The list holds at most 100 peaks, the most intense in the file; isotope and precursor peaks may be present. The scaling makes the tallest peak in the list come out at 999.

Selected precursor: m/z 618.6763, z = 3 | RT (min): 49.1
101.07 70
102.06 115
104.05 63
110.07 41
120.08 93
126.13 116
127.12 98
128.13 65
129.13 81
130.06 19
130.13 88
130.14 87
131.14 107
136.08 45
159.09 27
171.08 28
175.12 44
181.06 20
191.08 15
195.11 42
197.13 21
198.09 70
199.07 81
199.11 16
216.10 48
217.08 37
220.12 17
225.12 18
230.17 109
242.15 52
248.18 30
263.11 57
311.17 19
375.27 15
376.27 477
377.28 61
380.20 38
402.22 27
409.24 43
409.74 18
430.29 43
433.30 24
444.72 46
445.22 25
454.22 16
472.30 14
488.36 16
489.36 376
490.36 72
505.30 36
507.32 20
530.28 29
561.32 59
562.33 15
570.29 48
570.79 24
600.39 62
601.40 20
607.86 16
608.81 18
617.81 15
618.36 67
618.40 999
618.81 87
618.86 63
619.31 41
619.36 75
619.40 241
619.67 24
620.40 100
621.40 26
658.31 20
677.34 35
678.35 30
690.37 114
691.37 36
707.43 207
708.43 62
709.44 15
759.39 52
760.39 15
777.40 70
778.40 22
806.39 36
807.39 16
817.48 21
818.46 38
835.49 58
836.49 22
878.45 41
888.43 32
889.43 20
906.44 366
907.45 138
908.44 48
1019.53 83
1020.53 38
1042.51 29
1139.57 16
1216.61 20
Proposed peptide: (tmt)-SIMESEIQSMIK(tmt) 0.99
Calculated mass: 1853.0044 Da
Protein: Motility protein A (DQK91_02095, A0A6P1ZLR4)
Position in protein: 123-134
Protein's organism: Oceanidesulfovibrio marinus
Precursor neutral mass: 1853.007 Da
Marked peaks: 101.07 -> Imm-Q | 102.06 -> Imm-E | 104.05 -> Imm-M | 126.13 -> tag reporter | 127.12 -> tag reporter | 128.13 -> tag reporter | 129.13 -> tag reporter | 130.13 -> tag reporter | 130.14 -> tag reporter | 131.14 -> tag reporter | 198.09 -> QS-H2O internal | 199.07 -> ES-H2O internal | 216.10 -> QS internal | 217.08 -> ES internal | 230.17 -> whole tag | 242.15 -> IQ internal | 376.27 -> y1 | 377.28 -> y1 13C | 409.24 -> y5-H2O++ | 409.74 -> y5-H2O++ 13C | 430.29 -> b2 | 489.36 -> y2 | 490.36 -> y2 13C | 561.32 -> b3 | 562.33 -> b3 13C | 620.40 -> y3 | 621.40 -> y3 13C | 690.37 -> b4 | 691.37 -> b4 13C | 707.43 -> y4 | 708.43 -> y4 13C | 709.44 -> y4 13C2 | 759.39 -> b5-H2O | 760.39 -> b5-H2O 13C | 777.40 -> b5 | 778.40 -> b5 13C | 817.48 -> y5-H2O | 818.46 -> y5-NH3 | 835.49 -> y5 | 836.49 -> y5 13C | 878.45 -> a6 | 888.43 -> b6-H2O | 889.43 -> b6-H2O 13C | 906.44 -> b6 | 907.45 -> b6 13C | 908.44 -> b6 13C2 | 1019.53 -> b7 | 1020.53 -> b7 13C | 1216.61 -> b9-H2O

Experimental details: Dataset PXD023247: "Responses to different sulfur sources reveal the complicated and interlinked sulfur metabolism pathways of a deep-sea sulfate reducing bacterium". Biological source: Oceanidesulfovibrio marinus. Sample conditions: run type: fraction series; strain: CS1; material: cells. Proteolysis: trypsin. Mass spectrometer Q Exactive Plus, fragmentation HCD.